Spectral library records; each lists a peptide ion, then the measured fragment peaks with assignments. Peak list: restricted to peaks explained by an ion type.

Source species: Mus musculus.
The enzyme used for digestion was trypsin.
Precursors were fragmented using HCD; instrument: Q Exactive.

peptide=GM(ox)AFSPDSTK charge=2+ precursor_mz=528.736
120.081 6 immonium F
129.102 38 y1-H2O
130.086 19 y1-NH3
141.066 41 b2-CH4SO
147.113 31 y1
205.064 100 b2
212.103 12 b3-CH4SO
213.087 6 internal PD
248.160 8 y2
276.101 37 b3
335.192 32 y3
496.736 17 precursor-CH4SO++
547.272 49 y5
616.290 10 y6-H2O
634.305 64 y6
781.377 35 y7
852.410 80 y8
P(correct): 0.99

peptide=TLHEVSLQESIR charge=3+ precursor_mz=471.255
101.071 24 immonium Q
102.055 13 immonium E
110.072 60 immonium H
158.092 14 y1-NH3
173.128 24 internal SL-CO
175.119 76 y1
187.144 11 a2
201.123 15 internal SL
242.149 8 internal LQ
267.109 16 internal HE
288.202 9 y2
307.666 27 y5-H2O++
352.198 28 b3
366.176 9 internal HEV
375.235 54 y3
481.241 29 b4
486.266 13 y4-H2O
504.277 100 y4
580.308 21 b5
614.328 10 y5-H2O
615.309 61 y5-NH3
632.335 61 y5
649.329 44 b6-H2O
667.341 42 b6
762.413 15 b7-H2O
P(correct): 0.99